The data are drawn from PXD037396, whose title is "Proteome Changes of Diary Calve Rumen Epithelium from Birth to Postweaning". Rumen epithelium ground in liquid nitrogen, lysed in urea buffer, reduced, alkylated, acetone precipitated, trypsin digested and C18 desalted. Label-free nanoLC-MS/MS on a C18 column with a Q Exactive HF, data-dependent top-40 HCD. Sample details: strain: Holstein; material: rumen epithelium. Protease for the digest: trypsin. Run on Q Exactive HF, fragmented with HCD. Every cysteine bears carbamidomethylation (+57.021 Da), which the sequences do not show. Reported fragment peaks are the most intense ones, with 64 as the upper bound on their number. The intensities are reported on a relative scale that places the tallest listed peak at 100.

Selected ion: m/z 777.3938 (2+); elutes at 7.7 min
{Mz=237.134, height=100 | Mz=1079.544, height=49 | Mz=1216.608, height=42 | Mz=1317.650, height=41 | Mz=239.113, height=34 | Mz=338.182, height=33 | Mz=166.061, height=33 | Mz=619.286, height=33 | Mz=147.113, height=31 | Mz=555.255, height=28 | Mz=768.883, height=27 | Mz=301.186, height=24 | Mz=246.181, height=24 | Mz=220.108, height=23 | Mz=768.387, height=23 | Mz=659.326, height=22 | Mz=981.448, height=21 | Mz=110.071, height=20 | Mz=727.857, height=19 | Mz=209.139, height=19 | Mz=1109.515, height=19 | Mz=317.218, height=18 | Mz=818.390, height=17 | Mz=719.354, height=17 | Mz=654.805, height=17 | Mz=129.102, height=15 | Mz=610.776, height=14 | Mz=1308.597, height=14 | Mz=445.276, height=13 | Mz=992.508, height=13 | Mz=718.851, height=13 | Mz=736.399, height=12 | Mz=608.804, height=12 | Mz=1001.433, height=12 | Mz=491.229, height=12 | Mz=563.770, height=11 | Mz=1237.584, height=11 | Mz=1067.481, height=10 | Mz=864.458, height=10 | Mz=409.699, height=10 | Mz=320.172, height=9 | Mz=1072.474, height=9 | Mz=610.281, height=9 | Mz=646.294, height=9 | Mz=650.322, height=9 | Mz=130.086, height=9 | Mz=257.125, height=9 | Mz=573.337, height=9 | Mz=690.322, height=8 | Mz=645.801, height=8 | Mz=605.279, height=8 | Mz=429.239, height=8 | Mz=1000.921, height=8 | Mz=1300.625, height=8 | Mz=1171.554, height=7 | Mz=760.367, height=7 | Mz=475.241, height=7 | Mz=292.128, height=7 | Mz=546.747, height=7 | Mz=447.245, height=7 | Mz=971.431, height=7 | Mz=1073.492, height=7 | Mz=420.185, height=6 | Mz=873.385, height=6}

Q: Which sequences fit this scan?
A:
  VHTHSQQYQQAVK - confident

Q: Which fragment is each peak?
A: b2 at 237.134, y9 at 1079.544, y10 at 1216.608, y11 at 1317.650, internal HT at 239.113, b3 at 338.182, b10++ at 619.286, y1 at 147.113, b9++ at 555.255, precursor-NH3++ at 768.883, y2 at 246.181, precursor-H2O++ at 768.387, y11++ at 659.326, b8 at 981.448, H immonium at 110.071, y12++ at 727.857, a2 at 209.139, b9 at 1109.515, y3 at 317.218, b7 at 818.390, y12-NH3++ at 719.354, b11++ at 654.805, y1-H2O at 129.102, b10-NH3++ at 610.776, b11 at 1308.597, y4 at 445.276, y8 at 992.508, y12-H2O++ at 718.851, y6 at 736.399, y10++ at 608.804, b8++ at 491.229, b10 at 1237.584, y7 at 864.458, b7++ at 409.699, b3-H2O at 320.172, b10-H2O++ at 610.281, b11-NH3++ at 646.294, y11-H2O++ at 650.322, y1-NH3 at 130.086, internal QQ at 257.125, y5 at 573.337, b6 at 690.322, b11-H2O++ at 645.801, y11-NH3 at 1300.625, b4 at 475.241, internal QY at 292.128, b9-NH3++ at 546.747, a4 at 447.245, internal QQY at 420.185